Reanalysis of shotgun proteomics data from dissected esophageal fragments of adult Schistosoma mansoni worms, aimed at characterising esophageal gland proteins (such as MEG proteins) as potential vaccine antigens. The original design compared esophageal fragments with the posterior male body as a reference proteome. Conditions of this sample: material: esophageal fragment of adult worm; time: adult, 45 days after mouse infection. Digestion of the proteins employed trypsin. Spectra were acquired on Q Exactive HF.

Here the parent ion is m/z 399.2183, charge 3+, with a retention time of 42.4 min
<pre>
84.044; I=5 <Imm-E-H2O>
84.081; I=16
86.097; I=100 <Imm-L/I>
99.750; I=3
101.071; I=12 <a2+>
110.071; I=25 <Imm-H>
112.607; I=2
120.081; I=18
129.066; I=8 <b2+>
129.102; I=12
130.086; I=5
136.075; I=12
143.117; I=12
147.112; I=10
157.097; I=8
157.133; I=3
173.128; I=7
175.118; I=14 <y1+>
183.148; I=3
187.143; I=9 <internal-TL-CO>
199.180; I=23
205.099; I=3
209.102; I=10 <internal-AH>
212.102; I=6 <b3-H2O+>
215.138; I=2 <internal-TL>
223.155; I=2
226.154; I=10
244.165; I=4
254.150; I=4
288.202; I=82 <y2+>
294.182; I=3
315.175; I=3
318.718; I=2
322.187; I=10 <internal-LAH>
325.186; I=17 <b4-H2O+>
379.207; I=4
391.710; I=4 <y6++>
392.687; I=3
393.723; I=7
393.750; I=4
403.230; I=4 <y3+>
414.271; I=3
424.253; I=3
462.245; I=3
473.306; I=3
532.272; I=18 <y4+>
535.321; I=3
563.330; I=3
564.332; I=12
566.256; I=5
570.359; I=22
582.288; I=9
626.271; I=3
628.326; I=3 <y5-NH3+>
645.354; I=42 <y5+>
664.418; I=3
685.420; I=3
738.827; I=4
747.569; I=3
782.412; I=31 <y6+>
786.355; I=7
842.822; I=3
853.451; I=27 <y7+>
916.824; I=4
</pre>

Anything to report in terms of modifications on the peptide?
Negative.

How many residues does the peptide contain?
11 residues long.

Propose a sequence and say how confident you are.
AGTLAHLEDLR
Est. probability: 99%

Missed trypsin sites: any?
Missed sites: 0.